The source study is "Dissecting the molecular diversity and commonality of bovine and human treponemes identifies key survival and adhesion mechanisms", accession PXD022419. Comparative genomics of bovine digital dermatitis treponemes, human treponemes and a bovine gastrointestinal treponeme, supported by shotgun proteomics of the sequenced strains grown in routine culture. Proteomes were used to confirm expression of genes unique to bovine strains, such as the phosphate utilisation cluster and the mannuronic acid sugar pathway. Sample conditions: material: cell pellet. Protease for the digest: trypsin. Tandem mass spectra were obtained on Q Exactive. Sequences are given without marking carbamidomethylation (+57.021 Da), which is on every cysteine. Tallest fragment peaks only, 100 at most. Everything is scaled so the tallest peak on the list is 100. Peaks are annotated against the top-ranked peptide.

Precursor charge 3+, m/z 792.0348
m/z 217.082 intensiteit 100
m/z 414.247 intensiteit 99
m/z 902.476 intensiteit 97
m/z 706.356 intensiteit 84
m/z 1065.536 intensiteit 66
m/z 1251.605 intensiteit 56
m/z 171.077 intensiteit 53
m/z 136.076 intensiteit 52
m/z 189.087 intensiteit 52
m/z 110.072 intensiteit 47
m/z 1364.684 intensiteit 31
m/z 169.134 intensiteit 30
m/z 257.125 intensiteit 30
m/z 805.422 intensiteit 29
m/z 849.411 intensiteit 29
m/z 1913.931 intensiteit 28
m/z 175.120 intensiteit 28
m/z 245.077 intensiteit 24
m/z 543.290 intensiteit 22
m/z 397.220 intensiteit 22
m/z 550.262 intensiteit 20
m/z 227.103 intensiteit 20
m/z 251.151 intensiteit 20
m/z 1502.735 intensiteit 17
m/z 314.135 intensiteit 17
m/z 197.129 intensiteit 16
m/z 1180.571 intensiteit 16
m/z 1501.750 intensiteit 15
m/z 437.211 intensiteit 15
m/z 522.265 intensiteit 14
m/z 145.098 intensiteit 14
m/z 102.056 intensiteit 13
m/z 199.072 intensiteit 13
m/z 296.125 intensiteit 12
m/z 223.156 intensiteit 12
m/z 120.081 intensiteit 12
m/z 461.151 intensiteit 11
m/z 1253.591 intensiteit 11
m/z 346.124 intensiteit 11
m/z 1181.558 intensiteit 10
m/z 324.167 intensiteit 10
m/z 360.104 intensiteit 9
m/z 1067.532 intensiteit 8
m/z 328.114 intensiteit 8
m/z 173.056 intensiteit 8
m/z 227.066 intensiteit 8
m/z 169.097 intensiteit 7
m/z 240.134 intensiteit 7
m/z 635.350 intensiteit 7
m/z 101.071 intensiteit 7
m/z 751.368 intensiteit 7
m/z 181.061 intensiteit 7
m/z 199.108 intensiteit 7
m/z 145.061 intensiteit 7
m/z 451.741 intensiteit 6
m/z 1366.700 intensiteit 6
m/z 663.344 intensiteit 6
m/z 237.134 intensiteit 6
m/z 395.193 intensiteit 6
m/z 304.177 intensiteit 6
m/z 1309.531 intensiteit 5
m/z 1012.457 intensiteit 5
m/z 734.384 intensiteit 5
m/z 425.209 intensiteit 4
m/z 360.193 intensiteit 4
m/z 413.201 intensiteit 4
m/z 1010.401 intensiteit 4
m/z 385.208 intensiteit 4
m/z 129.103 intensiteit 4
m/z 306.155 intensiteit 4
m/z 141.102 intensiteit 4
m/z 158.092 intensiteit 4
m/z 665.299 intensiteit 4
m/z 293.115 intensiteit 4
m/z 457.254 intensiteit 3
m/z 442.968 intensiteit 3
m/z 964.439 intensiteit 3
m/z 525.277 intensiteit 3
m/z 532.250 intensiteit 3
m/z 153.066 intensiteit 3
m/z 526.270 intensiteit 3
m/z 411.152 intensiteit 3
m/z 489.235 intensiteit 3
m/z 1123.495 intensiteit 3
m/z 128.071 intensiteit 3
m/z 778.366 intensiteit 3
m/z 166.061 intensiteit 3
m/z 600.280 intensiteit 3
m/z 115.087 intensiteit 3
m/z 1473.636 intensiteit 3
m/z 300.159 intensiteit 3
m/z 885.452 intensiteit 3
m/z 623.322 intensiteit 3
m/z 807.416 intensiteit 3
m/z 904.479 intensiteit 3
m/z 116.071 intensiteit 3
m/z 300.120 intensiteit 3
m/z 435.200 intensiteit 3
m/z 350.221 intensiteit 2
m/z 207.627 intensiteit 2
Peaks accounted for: 102.056 immonium E | 110.072 immonium H | 136.076 immonium Y | 141.102 PA-CO internal | 158.092 y1-NH3+ | 169.097 PA internal | 169.134 PV-CO internal | 175.120 y1+ | 189.087 a2+ | 197.129 PV internal | 199.072 b2-H2O+ | 199.108 PE-CO internal | 207.627 y4++ | 217.082 b2+ | 223.156 HL-CO internal | 227.066 DE-H2O internal | 227.103 PE internal | 237.134 VH internal | 240.134 PAA internal | 245.077 DE internal | 251.151 HL internal | 293.115 YE internal | 296.125 PES-H2O internal | 300.159 LAD internal | 306.155 SVH-H2O internal | 314.135 PES internal | 324.167 SVH internal | 328.114 b3-H2O+ | 346.124 b3+ | 350.221 VHL internal | 360.104 DED internal | 360.193 YPV internal | 397.220 y4-NH3+ | 413.201 PESV internal | 414.247 y4+ | 451.741 y8++ | 461.151 b4+ | 489.235 PVYE internal | 525.277 y5-H2O+ | 526.270 y5-NH3+ | 543.290 y5+ | 550.262 PESVH internal | 663.344 PESVHL internal | 706.356 y6+ | 751.368 y13++ | 805.422 y7+ | 885.452 y8-NH3+ | 902.476 y8+ | 1010.401 b9+ | 1065.536 y9+ | 1123.495 b10+ | 1180.571 y10+ | 1251.605 y11+ | 1364.684 y12+ | 1501.750 y13+ | 1913.931 y17+
First choice: TDEDPESVHLADYPVYEPAAR 99%
Calculated monoisotopic mass: 2373.0761 Da
Matched intensity: 77%
Bond coverage: 14 of 20